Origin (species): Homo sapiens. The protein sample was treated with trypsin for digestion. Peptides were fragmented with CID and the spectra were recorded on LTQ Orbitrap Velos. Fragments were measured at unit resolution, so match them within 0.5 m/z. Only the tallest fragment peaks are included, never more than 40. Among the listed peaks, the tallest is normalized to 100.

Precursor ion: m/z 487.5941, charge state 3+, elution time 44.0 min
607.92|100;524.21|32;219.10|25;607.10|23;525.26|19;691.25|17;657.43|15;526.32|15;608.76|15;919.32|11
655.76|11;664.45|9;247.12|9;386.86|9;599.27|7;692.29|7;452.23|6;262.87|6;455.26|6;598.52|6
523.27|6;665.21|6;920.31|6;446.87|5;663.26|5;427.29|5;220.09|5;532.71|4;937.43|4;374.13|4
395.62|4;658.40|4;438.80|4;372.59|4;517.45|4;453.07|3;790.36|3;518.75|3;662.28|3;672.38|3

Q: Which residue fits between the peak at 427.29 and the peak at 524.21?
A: Spacing 96.92 -> proline (P), residue mass 97.05.

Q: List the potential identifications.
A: FVYK(+4)EEHPFEK(+4) [99%]

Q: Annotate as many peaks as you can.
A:
  607.92 y9^2
  524.21 y4
  219.10 a2
  657.43 y10^2
  919.32 y7
  655.76 b10^2
  247.12 b2
  386.86 y6-18^2
  920.31 y7 iso1
  427.29 y3
  937.43 b7
  395.62 y6^2
  790.36 y6

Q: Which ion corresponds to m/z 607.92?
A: m/z: 607.92 | Ion: y9^2 | Description: the last 9 residues (YKEEHPFEK), charge 2+

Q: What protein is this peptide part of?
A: Gamma-aminobutyric acid receptor-associated protein (GABARAP, O95166), residues 3 to 13.

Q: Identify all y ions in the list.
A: y3, y4, y6, y7, y9 and y10.

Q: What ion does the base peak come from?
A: m/z 607.92 corresponds to y9^2, i.e. the last 9 residues (YKEEHPFEK), charge 2+.